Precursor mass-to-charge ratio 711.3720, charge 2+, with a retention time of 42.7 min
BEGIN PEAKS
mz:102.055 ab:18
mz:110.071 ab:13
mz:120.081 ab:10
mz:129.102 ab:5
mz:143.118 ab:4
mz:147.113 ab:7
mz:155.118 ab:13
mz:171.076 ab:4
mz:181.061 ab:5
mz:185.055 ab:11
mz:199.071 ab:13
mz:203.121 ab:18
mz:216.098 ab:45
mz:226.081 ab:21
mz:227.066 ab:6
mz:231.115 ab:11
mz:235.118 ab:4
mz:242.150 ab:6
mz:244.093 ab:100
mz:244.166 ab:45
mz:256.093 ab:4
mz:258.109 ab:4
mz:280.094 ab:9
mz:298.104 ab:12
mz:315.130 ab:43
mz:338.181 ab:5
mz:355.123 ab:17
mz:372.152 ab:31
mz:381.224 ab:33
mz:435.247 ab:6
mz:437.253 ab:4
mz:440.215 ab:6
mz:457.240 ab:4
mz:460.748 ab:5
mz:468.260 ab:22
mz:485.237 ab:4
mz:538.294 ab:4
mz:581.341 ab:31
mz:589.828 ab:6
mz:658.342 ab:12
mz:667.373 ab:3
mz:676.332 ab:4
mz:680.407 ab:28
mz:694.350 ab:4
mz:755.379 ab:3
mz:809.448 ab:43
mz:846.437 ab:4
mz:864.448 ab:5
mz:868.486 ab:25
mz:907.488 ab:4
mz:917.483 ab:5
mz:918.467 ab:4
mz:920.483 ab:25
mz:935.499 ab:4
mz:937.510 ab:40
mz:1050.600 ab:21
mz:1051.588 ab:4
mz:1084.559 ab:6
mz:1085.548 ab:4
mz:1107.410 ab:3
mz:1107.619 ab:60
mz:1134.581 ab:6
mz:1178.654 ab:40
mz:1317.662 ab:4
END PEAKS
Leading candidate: NEAGLQEVLSHPK [0.99]
Mods: none | Calculated mass: 1420.7310 Da | Error: -1.1 ppm | Share of listed intensity explained: 77% | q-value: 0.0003 | From protein: ATP synthase subunit delta (atpH, A0A0D7XQ53) | Protein positions: 40-52 | Stretches of unproven order: N1-E2
Assignments: 102.055 [immonium E] | 110.071 [immonium H] | 129.102 [y_1-H2O+] | 147.113 [y_1+] | 216.098 [a_2+] | 226.081 [b_2-H2O+] | 227.066 [b_2-NH3+] | 235.118 [internal HP] | 242.150 [internal LQ] | 244.093 [b_2+] | 244.166 [y_2+] | 258.109 [internal QE] | 298.104 [b_3-NH3+] | 315.130 [b_3+] | 338.181 [internal LSH] | 355.123 [b_4-NH3+] | 372.152 [b_4+] | 381.224 [y_3+] | 437.253 [internal VLSH] | 457.240 [a_5+] | 460.748 [y_8-NH3++] | 468.260 [y_4+] | 485.237 [b_5+] | 581.341 [y_5+] | 589.828 [y_11++] | 680.407 [y_6+] | 809.448 [y_7+] | 920.483 [y_8-NH3+] | 937.510 [y_8+] | 1050.600 [y_9+] | 1107.619 [y_10+] | 1178.654 [y_11+]

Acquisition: Sample origin: Bacillus amyloliquefaciens. Conditions of this sample: strain: Ba168 (CGMCC 6462); material: culture supernatant proteins; medium: inorganic nitrogen medium (glucose, ammonium sulfate); time: 72 h; extract: ammonium sulfate precipitate, tryptic digest. Digestion: trypsin. Instrument = Q Exactive.